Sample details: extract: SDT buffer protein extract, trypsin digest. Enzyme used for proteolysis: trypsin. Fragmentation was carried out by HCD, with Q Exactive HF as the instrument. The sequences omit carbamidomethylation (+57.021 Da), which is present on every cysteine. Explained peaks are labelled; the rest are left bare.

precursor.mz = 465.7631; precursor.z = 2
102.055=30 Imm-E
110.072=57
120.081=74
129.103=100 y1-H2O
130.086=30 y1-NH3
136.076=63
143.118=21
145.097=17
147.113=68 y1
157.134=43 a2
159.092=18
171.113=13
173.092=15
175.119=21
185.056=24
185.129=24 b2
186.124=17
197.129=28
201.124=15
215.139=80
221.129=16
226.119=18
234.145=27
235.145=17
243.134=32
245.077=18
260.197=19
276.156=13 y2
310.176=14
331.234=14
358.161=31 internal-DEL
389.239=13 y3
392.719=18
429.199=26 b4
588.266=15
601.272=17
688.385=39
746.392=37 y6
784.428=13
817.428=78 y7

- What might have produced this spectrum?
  {"IADELLEK": "probable"}

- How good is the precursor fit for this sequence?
  The error is +5.0 ppm relative to the theoretical m/z of 465.7608.

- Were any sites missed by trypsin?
  No, none.

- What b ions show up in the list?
  b2 and b4.